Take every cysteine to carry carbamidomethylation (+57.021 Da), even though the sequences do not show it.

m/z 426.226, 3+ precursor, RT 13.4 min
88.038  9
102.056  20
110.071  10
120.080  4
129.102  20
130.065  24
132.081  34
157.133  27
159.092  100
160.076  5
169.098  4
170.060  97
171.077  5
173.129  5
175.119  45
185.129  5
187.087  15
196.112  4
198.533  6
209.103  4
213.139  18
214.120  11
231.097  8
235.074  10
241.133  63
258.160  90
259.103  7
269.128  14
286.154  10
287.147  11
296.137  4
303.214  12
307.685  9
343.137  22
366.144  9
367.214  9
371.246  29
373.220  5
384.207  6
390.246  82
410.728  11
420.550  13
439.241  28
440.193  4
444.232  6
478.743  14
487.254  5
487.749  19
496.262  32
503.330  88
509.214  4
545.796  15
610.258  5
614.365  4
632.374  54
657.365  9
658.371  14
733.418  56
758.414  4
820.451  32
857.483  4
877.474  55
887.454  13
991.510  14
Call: WVNGSTEISKR [99%]
Modified residues: none; Chemical formula: C55H89N17O18; Explained intensity: 61%; Bonds covered: 10 of 10; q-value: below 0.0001; Source protein: Uncharacterized protein (SMACR_05066, A0A8S8ZZA4); Measured neutral mass: 1275.656 Da; Termini: one end was not made by the enzyme
Fragment assignments:
imm E	102.06
imm W	159.09
y1	175.12
int. VN	214.12
int. TE	231.10
a2	258.16
int. NGS	259.10
b2	286.15
y2	303.21
y5-H2O(2+)	307.69
y6(2+)	367.21
y3-NH3	373.22
y3	390.25
y7(2+)	410.73
prec-NH3(3+)	420.55
y8(2+)	439.24
b4-NH3	440.19
y9-H2O(2+)	487.25
y9-NH3(2+)	487.75
y9(2+)	496.26
y4	503.33
y10(2+)	545.80
y5-H2O	614.37
y5	632.37
y6	733.42
y7	820.45
y8	877.47
y9	991.51

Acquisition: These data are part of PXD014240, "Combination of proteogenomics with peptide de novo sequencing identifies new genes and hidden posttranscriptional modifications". The sample analysed here came from Sordaria macrospora. Recorded for this sample: strain: R19027 (wild type); genotype: wild type; genome: PRJNA391581; material: mycelium; time: 7 days; medium: BMM liquid medium; method: trypsin digestion, pH 8. The protease here was trypsin.